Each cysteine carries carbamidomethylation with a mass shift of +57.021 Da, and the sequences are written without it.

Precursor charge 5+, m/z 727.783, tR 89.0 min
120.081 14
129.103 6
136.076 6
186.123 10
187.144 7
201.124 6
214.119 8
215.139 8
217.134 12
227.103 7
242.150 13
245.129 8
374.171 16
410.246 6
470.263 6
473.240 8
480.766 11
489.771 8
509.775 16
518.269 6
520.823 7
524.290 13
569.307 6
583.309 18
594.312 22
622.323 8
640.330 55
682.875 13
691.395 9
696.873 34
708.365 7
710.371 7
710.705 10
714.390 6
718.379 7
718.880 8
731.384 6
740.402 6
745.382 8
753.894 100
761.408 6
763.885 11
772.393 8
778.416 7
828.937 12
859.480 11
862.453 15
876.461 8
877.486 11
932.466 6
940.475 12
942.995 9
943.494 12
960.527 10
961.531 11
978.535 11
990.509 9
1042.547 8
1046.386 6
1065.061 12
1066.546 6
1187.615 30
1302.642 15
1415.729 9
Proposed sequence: RLTRPGSSYFNLNPFEVLQIDPEVTDEEIKK 99%
PTMs: none; Formula: C163H256N42O52; Calculated monoisotopic mass: 3633.8679 Da; Matched intensity: 71%; Bond coverage: 15 of 30; Source protein: DnaJ homolog subfamily C member 8 (DNAJC8, O75937); Protein positions: 45-75; Taxon: Homo sapiens; Precursor neutral mass: 3633.879 Da; Order not shown by the fragments: R1-T3, R4-Y9, P14-F15, P22-V24, D26-K31
Ion assignments:
120.08 → imm F
129.10 → y1-H2O+
136.08 → imm Y
186.12 → b3++
187.14 → int LT-CO
201.12 → int VT
215.14 → int LT
217.13 → int PF-CO
227.10 → int PE
242.15 → int LQ
245.13 → int PF
374.17 → int PFE
470.26 → int EVLQ
473.24 → int PFEV
509.78 → b9++
583.31 → b10++
594.31 → y10++
640.33 → b11++
696.87 → b12++
708.37 → y12++
710.37 → y18+++
710.71 → y18+++ iso1
745.38 → b13-NH3++
753.89 → b13++
761.41 → y6+
763.89 → y13-NH3++
772.39 → y13++
778.42 → b20+++
828.94 → y14++
862.45 → y7+
940.48 → b16++
943.00 → y16++
943.49 → y16++ iso1
1065.06 → y18++
1187.62 → y10+
1302.64 → y11+
1415.73 → y12+

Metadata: The biological material was derived from Homo sapiens. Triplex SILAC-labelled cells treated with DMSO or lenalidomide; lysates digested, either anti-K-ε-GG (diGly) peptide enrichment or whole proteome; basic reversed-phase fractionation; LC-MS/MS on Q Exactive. Recorded for this sample: extract: whole proteome; method: triplex SILAC (light/medium/heavy), basic reversed-phase fractionation, Q Exactive; silac mix: light DMSO, medium lenalidomide 1 uM, heavy lenalidomide 10 uM; fraction: 04. Precursor fragmentation: HCD.